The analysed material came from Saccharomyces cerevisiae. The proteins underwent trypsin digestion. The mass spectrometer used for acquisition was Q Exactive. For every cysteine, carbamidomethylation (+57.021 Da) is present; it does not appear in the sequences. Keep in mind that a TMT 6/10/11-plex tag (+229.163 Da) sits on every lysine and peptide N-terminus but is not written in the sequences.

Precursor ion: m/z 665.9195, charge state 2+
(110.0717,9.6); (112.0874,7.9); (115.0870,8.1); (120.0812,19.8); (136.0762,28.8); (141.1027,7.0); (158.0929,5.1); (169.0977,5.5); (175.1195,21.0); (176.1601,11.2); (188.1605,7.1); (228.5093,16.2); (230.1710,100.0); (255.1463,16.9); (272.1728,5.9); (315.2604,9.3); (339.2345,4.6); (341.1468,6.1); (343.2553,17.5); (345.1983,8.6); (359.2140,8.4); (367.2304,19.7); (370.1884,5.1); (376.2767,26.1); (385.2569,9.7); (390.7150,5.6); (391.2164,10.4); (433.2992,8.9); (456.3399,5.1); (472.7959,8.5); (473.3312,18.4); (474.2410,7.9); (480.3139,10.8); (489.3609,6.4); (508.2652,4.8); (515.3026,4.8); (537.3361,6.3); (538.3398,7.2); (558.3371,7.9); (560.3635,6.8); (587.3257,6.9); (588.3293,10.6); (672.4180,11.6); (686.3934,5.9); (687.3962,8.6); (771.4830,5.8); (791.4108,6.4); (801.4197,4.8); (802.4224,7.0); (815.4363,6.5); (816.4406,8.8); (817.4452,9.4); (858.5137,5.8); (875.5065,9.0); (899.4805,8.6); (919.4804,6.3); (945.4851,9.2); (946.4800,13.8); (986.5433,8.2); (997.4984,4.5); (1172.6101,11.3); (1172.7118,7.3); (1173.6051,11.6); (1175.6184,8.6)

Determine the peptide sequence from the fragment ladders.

The precursor appears at m/z 665.9195 with charge 2+; its neutral mass is 1329.824 Da.

Starting from water plus a proton (19.018), the y series reads from the C-terminus:
y1 376.2767: +357.2589 = K(+229.16)
y2 473.3312: +97.0545 = P
y3 560.3635: +87.0323 = S
y(n) 875.5065: +315.1430 = an unresolved gap
Subtracting the last y ion from MH+: 455.33 = maybe L/I + L/I, after taking off the terminal +229.16

b series (read from the N-terminus; start 1.007, a proton):
b1 343.2553: +342.2480 = L/I with the terminal +229.16
b2 456.3399: +113.0846 = L/I
b4 672.4180: +216.0781 = a gap, perhaps D + T, or E + S
b5 771.4830: +99.0650 = V
b6 858.5137: +87.0307 = S
Gap between the last b ion and the whole peptide (MH+, less water): 454.31 = a gap, perhaps K(+229.16) + P

Together the steps give LL<216.0781>VSPK, with each open stretch written as its mass. Each L may be isoleucine.

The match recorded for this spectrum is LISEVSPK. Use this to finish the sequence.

- SE: calculated 216.075, observed 216.0781
Total: 1329.827 Da calculated, 1329.824 Da from the precursor.

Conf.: 0.99
Interpreted peaks: 376.28 = y1 +K | 473.33 = y2 +P | 560.36 = y3 +S | 875.51 = y6 +SEV | 343.26 = b1 +L | 456.34 = b2 +I | 672.42 = b4 +SE | 771.48 = b5 +V | 858.51 = b6 +S | 315.26 = a1 | 230.17 = intact tag